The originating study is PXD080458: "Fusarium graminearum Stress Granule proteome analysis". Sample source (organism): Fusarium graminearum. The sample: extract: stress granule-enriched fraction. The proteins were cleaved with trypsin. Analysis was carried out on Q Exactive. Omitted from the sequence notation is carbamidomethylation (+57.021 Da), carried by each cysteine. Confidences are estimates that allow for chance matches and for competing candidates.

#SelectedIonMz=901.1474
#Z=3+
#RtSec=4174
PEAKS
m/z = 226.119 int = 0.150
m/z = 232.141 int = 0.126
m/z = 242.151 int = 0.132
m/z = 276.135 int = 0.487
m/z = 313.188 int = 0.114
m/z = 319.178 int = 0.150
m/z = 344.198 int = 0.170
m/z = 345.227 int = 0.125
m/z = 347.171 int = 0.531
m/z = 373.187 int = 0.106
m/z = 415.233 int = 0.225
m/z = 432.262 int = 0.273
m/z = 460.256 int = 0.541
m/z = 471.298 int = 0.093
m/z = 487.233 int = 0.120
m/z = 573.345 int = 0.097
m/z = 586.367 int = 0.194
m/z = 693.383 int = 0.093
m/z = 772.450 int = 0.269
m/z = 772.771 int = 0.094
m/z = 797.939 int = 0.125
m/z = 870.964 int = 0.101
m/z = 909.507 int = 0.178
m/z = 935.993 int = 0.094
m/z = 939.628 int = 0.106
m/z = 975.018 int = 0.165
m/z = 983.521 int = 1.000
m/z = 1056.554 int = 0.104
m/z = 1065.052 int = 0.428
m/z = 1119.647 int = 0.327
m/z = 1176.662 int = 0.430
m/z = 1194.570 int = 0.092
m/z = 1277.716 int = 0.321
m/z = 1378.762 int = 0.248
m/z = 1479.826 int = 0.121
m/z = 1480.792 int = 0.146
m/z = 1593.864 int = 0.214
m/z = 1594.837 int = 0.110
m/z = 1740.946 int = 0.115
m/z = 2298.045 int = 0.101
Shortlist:
#1 GAFALIYPGAFNTTTGPLHWQLLGR, probability 0.99
Modified residues: none
Chemical formula: C128H189N33O32
Mass error: +1.0 ppm
Share of listed intensity explained: 78%
Backbone bonds with an ion: 16 of 24
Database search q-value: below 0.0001
Protein: CN hydrolase domain-containing protein (FUG_LOCUS35042, A0A2H3FJA6)
Organism: Gibberella zeae
Precursor neutral mass: 2700.420 Da
Order taken from the database: G1-F3, P8-A10, N12-T13, P17-L18, Q21-L22, G24-R25
Fragment assignments:
y(2) 232.141
y(3) 345.227
y(5) 586.367
y(6) 772.450
y(7) 909.507
y(9) 1119.647
y(10) 1176.662
y(11) 1277.716
y(12) 1378.762
y(14) 1593.864
y(15)^2+ 870.964
y(18)^2+ 983.521
y(19)^2+ 1065.052
b(3) 276.135
b(4) 347.171
b(5) 460.256
b(6) 573.345
y(18)-NH3^2+ 975.018
a(4) 319.178
a(5) 432.262
int PGA 226.119
int QL 242.151
int PGAF 373.187
int PGAFN 487.233